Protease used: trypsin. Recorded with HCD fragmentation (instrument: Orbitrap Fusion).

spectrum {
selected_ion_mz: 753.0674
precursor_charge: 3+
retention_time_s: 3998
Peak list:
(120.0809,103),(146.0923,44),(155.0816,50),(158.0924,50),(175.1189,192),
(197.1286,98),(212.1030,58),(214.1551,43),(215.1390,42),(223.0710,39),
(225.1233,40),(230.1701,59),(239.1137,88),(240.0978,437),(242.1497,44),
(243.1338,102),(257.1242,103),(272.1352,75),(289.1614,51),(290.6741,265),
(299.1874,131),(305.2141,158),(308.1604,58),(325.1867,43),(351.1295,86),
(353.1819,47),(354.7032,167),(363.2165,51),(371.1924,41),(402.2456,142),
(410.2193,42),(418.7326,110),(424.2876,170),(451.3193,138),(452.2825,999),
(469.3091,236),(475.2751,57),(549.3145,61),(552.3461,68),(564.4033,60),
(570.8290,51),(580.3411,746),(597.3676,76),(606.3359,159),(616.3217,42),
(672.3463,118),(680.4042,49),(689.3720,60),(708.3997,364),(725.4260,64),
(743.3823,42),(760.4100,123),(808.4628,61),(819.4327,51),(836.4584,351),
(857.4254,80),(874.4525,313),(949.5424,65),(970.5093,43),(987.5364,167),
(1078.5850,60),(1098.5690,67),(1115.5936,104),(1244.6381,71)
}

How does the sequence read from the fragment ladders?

The precursor ion (m/z 753.0674, charge 3+) has a neutral mass of 2256.180 Da.

y series (read from the C-terminus; start 19.018, water plus a proton):
y1 175.1189: +156.1011 = R
y2 289.1614: +114.0425 = N
y3 402.2456: +113.0842 = L/I
y4 549.3145: +147.0689 = F
y5 606.3359: +57.0214 = G
MH+ minus the last y ion: 1650.85 = a gap (residues unknown)

Take a proton (1.007) as the start and read the b series from the N-terminus:
b1 452.2825: +451.2752 = F with the terminal +304.21
b2 580.3411: +128.0586 = Q
b3 708.3997: +128.0586 = Q
b4 836.4584: +128.0587 = Q
b5 949.5424: +113.0840 = L/I
b6 1078.5850: +129.0426 = E

From b 1078.5850, y 606.3359 and the neutral mass: 573.27 = a gap (residues unknown)

Combined: (tmtpro)-FQQQLE[573.27]GFLNR. These steps give only the mass of each gap. Leu and Ile weigh the same, so both are written L.

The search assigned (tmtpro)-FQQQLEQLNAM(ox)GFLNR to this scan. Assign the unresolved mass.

Gap 573.27 -> QLNAM(ox) (573.258)
The peptide's calculated mass is 2256.165 Da.

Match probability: 0.90
Fragment assignments: {"452.2825": "b1", "580.3411": "b2", "708.3997": "b3", "836.4584": "b4", "874.4525": "y8-64", "175.1189": "y1", "424.2876": "a1", "987.5364": "y9-64", "606.3359": "y5", "305.2141": "tag ion", "402.2456": "y3", "760.4100": "y7-64", "1115.5936": "y10-64", "257.1242": "internal QQ", "120.0809": "imm F", "243.1338": "internal LE", "272.1352": "y2-17", "1244.6381": "y11-64", "552.3461": "a2", "949.5424": "b5", "549.3145": "y4", "808.4628": "a4", "689.3720": "y6-64", "1078.5850": "b6", "819.4327": "b4-17", "289.1614": "y2", "158.0924": "y1-17", "680.4042": "a3", "353.1819": "internal QLE-18", "242.1497": "internal QL", "214.1551": "internal QL-28", "215.1390": "internal LE-28", "371.1924": "internal QLE", "225.1233": "internal LE-18"}